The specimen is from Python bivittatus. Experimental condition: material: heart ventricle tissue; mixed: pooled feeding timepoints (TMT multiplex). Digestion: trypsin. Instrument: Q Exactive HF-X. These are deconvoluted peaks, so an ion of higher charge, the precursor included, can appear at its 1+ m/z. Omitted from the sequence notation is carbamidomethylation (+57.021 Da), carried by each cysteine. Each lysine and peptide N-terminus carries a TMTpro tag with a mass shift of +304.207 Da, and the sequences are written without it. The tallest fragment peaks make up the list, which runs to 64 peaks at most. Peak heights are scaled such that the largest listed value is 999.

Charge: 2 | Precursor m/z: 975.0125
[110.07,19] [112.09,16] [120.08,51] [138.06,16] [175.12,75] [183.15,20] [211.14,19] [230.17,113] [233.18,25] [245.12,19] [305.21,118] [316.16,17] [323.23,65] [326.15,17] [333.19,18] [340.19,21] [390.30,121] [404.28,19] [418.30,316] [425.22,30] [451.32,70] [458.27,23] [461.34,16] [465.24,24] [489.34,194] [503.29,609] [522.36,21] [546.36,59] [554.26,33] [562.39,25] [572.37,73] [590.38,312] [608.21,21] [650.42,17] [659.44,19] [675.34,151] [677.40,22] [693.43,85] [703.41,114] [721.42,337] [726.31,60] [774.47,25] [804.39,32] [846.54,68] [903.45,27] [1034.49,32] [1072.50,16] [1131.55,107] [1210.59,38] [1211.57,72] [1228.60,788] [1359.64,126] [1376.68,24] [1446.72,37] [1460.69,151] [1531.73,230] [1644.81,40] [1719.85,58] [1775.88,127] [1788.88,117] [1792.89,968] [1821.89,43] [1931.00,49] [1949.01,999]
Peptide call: LATMPPMVEGDGLASR
How sure: 0.99
Calculated mass: 1948.0083 Da
Error: +1.1 ppm
Backbone bonds with an ion: 12 of 15
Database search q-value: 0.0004
Taxon: Python bivittatus
Peaks accounted for: 175.12 [y1], 333.19 [y3], 503.29 [y5], 675.34 [y7], 804.39 [y8], 903.45 [y9], 1034.49 [y10], 1131.55 [y11], 1228.60 [y12], 1359.64 [y13], 1460.69 [y14], 1531.73 [y15], 418.30 [b1], 489.34 [b2], 590.38 [b3], 721.42 [b4], 1446.72 [b11], 245.12 [y2-NH3], 316.16 [y3-NH3], 1210.59 [y12-H2O], 1211.57 [y12-NH3], 572.37 [b3-H2O], 703.41 [b4-H2O], 390.30 [a1], 461.34 [a2], 562.39 [a3], 693.43 [a4], 1949.01 [p], 326.15 [internal MPP], 425.22 [internal PPMV], 554.26 [internal PPMVE], 112.09 [Imm-R-NH3], 305.21 [whole tag]